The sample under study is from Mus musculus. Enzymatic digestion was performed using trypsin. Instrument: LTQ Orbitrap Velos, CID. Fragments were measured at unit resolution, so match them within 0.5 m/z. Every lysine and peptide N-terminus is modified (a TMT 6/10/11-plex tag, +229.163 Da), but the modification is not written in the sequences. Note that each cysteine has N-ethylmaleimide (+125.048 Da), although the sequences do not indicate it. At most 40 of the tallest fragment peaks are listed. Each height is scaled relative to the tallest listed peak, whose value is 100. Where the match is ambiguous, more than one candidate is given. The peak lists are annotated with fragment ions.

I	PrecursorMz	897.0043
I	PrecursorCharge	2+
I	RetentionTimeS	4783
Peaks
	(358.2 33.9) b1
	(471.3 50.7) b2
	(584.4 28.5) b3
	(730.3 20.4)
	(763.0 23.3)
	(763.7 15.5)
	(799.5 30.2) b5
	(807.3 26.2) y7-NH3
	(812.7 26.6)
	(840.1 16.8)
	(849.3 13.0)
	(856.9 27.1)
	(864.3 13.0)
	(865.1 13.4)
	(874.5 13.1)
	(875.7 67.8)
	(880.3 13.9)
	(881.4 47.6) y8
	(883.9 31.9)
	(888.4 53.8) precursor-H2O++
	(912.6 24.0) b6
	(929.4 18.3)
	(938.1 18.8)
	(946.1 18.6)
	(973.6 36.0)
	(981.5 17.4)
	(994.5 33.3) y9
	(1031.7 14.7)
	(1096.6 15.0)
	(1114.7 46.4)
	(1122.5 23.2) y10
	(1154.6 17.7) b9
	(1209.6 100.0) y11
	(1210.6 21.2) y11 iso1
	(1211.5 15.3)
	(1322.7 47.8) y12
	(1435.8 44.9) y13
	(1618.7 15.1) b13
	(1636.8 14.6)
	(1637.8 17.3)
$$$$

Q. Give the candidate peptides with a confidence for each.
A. QLISQIGNAMGYIR [99%]

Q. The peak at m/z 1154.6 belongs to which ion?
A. m/z 1154.6: b9, the first 9 residues (QLISQIGNA), charge 1+.

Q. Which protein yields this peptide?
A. WASH complex subunit 4 (Washc4, Q3UMB9), residues 914 to 927.

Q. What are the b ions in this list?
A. b1, b2, b3, b5, b6, b9 and b13.

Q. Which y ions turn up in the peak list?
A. y8, y9, y10, y11, y12 and y13.